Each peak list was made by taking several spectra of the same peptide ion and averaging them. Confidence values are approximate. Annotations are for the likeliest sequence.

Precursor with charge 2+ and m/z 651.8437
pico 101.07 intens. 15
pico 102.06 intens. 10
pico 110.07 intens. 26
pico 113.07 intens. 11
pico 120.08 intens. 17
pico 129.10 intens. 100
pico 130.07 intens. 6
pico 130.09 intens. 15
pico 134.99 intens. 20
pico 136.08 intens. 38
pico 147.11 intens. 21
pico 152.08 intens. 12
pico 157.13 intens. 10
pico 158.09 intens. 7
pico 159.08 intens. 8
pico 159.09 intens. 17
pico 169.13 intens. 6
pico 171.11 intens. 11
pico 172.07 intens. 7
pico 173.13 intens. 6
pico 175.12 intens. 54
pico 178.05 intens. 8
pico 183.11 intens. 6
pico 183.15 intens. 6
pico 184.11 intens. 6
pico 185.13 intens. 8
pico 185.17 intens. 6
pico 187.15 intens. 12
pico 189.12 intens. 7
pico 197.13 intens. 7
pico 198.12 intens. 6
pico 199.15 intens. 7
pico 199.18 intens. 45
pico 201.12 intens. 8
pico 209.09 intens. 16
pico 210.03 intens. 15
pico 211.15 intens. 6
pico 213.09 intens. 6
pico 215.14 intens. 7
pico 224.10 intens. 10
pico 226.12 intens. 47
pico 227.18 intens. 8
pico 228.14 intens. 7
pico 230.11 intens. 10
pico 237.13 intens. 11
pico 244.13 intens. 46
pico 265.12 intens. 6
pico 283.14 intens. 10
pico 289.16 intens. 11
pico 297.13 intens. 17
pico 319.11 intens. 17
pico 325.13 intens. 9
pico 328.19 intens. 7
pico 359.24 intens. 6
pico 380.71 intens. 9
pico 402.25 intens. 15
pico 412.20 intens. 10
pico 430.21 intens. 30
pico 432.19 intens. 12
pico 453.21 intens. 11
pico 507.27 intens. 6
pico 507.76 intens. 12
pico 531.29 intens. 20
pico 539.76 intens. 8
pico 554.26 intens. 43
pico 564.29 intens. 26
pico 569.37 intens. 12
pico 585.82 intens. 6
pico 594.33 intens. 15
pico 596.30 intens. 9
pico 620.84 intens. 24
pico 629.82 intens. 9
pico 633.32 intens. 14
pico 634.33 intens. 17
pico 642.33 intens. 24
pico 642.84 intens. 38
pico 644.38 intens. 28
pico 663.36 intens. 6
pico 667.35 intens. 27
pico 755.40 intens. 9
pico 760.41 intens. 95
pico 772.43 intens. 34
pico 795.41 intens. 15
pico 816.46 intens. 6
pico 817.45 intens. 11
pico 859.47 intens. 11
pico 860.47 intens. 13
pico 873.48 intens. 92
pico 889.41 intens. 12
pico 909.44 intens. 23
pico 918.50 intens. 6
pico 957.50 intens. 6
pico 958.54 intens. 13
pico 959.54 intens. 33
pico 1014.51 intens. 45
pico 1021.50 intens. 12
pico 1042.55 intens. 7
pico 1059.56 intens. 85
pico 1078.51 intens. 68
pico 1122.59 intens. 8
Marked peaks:
- 175.12: y1 +R
- 289.16: y2 +N
- 402.25: y3 +I
- 531.29: y4 +E
- 644.38: y5 +L
- 772.43: y6 +Q
- 873.48: y7 +T
- 1059.56: y8 +W
- 594.33: y9^2 +K
- 244.13: b2 +DK
- 430.21: b3 +W
- 1014.51: b8
- 507.76: b8^2
- 158.09: y1-17
- 1042.55: y8-17
- 585.82: y9-17^2
- 226.12: b2-18
- 412.20: b3-18
- 642.84: parent-18^2
- 101.07: imm. Q
- 102.06: imm. E
- 159.09: imm. W
Sequence: DKWTQLEINR (99%)
Modifications: none
Elemental formula: C57H91N17O18
Calculated monoisotopic mass: 1301.6728 Da
Matched intensity: 35%

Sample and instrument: Species: Escherichia coli. The fragments were produced by HCD.